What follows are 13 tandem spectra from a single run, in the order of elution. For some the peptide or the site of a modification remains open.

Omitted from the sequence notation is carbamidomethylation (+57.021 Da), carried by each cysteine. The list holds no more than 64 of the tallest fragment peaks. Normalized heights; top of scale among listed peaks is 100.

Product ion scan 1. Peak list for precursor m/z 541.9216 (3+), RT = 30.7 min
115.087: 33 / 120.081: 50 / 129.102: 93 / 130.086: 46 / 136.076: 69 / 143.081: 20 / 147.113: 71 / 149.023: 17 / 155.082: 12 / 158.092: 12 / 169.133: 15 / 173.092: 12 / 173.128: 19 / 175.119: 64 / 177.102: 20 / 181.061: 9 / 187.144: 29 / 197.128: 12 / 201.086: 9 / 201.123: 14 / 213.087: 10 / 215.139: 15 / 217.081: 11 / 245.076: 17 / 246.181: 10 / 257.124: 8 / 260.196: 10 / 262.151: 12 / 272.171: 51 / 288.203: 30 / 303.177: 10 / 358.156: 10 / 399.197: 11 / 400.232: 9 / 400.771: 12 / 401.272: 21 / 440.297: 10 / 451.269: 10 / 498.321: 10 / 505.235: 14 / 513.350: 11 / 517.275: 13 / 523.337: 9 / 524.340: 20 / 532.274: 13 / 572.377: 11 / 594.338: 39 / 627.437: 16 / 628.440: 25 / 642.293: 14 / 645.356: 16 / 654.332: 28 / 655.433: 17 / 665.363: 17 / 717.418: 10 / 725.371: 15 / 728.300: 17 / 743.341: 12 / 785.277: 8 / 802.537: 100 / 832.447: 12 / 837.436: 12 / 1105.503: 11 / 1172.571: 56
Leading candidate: no peptide assigned

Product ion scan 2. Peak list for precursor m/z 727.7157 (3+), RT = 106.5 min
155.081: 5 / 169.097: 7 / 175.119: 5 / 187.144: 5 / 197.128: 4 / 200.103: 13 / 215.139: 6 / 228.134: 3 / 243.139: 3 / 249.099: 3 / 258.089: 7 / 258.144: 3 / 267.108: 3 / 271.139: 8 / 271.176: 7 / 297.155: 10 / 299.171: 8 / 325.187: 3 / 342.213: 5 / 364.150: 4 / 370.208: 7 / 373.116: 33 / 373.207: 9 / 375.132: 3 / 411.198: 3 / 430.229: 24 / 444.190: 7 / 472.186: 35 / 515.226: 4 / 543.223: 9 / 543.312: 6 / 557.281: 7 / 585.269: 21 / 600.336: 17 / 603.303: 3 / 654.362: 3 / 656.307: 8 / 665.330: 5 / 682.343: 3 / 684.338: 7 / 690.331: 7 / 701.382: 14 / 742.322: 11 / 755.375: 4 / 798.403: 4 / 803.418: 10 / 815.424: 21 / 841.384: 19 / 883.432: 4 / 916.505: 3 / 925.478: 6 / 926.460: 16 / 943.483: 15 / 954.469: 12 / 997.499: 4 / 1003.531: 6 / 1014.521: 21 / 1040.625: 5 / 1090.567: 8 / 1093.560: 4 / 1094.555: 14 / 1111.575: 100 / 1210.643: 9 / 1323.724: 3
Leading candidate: no reliable match

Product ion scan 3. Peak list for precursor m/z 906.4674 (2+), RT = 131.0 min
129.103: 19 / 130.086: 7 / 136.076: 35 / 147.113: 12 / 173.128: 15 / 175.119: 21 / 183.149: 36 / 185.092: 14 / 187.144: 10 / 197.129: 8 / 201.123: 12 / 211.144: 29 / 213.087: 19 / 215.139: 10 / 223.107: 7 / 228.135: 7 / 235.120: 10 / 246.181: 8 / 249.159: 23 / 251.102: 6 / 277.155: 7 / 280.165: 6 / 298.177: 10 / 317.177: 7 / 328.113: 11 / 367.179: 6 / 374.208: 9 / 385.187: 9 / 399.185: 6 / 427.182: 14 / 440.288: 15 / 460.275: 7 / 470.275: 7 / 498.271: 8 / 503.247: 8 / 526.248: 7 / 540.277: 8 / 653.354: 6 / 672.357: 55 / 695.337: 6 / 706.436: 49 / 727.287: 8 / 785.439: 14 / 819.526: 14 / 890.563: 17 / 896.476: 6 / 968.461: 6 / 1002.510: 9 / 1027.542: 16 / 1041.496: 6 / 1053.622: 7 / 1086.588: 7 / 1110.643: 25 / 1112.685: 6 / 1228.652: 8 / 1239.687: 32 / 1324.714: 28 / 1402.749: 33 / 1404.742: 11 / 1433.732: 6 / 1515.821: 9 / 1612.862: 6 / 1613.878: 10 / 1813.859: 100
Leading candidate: not identified

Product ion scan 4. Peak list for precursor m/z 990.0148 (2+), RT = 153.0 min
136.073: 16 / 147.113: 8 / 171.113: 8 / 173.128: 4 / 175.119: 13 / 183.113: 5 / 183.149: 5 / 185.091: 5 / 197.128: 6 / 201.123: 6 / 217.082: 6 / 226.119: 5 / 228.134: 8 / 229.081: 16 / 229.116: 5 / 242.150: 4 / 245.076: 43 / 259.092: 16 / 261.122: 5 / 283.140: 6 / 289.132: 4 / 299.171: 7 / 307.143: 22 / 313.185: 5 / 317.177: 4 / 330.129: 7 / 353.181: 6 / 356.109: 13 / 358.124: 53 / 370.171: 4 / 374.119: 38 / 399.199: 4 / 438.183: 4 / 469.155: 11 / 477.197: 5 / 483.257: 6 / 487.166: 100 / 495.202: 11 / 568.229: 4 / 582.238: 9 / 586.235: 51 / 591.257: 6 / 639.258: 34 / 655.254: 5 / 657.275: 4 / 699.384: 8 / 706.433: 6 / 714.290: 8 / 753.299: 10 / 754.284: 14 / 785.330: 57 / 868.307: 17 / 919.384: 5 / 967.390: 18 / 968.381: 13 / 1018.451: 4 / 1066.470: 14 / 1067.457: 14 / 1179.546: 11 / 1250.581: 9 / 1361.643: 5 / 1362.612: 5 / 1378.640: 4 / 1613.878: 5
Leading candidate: not identified

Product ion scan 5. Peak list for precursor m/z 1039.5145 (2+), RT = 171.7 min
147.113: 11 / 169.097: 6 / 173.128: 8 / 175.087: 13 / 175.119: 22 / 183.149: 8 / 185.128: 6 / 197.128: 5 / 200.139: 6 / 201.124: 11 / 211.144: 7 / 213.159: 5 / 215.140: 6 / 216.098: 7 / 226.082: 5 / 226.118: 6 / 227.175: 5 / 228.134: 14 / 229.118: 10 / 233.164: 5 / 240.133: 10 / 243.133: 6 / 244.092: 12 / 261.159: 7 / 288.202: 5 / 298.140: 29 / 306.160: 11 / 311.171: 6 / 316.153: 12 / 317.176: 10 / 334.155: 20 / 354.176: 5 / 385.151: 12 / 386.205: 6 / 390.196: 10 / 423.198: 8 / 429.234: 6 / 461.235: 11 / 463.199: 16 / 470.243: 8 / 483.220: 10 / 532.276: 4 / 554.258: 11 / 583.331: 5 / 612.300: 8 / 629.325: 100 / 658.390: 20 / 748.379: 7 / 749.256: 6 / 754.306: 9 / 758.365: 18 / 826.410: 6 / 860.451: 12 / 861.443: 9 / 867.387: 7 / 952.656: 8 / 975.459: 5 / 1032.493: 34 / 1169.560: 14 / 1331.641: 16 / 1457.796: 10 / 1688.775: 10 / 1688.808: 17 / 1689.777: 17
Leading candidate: no reliable match

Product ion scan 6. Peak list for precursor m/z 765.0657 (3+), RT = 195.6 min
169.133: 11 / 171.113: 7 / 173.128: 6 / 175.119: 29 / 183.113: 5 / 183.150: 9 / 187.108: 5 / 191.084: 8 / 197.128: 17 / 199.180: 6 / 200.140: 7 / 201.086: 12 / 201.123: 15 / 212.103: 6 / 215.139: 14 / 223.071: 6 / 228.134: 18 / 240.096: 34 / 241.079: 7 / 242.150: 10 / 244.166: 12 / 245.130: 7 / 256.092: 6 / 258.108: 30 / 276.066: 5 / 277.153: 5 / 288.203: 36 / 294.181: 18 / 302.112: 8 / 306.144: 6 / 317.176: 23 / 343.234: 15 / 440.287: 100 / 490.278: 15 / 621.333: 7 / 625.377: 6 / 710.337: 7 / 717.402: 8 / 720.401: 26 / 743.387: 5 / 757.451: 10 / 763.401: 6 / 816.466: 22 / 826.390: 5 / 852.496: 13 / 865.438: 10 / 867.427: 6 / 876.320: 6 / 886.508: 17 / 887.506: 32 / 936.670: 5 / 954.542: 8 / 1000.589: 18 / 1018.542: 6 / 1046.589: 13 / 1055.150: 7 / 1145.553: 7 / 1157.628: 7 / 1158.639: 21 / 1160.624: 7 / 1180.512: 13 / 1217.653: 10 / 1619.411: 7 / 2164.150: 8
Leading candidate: DCAVCHPLINLLAVNLPFAR
Confidence: good, 90%
Alternative assignments: none close
Explained intensity: 17% | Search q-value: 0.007
Annotated peaks: {"y8": 887.506, "y1": 175.119, "y7": 816.466, "y9": 1000.589, "y4": 490.278, "b10": 1180.512, "y6": 717.402, "b2": 276.066}

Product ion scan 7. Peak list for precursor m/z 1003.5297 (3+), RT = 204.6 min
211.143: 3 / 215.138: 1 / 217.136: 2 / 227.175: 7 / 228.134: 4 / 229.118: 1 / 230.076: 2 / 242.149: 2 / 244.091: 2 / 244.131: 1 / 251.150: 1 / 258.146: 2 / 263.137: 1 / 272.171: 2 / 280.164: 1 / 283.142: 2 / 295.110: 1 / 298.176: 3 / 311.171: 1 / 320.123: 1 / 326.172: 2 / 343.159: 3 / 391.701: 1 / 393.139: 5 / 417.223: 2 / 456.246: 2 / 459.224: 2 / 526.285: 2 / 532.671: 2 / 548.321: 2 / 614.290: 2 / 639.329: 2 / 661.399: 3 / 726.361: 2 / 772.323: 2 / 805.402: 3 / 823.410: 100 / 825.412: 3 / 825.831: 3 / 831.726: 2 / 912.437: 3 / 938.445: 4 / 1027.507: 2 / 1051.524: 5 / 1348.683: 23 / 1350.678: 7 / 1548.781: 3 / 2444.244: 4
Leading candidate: LLNDYYFAPIHSLLPTVLDPSYMIGR
Confidence: good, 90%
Alternative assignments: none close
Explained intensity: 77% | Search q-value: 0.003
Annotated peaks: {"y7": 823.410, "y12": 1348.683, "b2": 227.175, "y9": 1051.524, "int(NDY)": 393.139, "int(LN)": 228.134, "y8": 938.445, "int(PTV)": 298.176, "int(PIHSLL)": 661.399, "int(LND)": 343.159, "int(PI)": 211.143, "y7-H2O": 805.402, "y6": 726.361, "int(ND)": 230.076, "b4": 456.246, "int(PIHSL)": 548.321, "y5": 639.329, "int(PTVLD)": 526.285, "int(LDP)": 326.172, "int(PTV-H2O)": 280.164, "int(LD)": 229.118, "int(YM)": 295.110, "int(IH)": 251.150}

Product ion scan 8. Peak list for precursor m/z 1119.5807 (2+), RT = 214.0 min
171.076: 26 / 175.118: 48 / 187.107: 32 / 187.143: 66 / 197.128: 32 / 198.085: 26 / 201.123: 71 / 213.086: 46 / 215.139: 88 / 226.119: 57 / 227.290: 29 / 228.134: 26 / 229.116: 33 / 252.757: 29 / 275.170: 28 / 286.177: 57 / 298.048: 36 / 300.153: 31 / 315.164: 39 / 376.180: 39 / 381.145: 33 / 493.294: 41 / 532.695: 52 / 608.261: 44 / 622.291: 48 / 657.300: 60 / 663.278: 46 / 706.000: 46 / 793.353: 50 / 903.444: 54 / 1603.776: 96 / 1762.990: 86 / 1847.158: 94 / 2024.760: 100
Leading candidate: not identified

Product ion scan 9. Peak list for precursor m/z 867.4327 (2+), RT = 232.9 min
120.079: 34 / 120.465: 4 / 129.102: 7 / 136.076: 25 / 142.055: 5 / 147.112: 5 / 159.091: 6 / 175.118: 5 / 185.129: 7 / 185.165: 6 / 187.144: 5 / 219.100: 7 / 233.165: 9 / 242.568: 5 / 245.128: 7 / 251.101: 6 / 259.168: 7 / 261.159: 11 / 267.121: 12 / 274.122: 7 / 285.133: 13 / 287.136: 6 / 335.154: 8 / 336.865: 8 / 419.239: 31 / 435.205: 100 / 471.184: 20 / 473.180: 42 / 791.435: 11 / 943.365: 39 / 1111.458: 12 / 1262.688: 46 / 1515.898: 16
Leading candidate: no reliable match

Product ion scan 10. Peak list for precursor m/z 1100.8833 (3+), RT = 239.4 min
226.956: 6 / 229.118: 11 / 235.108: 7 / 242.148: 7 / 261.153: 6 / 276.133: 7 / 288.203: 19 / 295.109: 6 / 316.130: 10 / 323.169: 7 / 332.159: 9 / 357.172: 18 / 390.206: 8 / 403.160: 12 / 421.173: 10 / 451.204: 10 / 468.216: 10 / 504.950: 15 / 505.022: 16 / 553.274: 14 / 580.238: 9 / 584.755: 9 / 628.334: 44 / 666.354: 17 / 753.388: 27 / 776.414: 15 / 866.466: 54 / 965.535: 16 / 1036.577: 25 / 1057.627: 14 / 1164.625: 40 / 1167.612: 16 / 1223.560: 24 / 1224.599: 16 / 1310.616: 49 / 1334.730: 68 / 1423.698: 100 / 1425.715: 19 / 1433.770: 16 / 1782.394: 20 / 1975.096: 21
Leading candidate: unassigned

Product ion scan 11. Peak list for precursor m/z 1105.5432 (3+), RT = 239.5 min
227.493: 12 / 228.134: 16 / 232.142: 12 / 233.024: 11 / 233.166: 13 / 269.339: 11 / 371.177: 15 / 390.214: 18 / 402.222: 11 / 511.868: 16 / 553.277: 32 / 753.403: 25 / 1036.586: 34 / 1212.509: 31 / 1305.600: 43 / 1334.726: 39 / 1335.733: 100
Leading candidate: no reliable match

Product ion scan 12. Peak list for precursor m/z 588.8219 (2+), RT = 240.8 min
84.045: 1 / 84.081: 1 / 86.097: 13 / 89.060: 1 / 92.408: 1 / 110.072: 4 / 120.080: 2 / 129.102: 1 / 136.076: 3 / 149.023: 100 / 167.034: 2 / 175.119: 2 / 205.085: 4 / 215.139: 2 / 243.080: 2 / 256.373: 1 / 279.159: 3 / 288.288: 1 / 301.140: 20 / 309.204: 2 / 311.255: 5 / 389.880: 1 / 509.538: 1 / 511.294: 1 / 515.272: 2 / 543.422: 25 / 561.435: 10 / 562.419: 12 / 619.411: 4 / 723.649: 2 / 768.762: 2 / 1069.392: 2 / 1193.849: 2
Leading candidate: unidentified

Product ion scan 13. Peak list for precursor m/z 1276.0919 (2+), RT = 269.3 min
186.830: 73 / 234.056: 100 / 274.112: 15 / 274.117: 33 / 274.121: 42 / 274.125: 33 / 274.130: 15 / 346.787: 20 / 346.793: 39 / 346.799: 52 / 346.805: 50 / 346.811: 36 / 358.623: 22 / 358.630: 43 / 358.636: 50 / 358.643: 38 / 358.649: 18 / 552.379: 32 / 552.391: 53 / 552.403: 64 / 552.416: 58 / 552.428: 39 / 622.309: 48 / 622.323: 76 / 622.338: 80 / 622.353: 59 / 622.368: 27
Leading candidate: no confident match

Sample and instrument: The biological source of the sample is Schistosoma mansoni. The sample: material: male head; time: adult, 45 days after mouse infection; sex: male. Digestion protease: trypsin.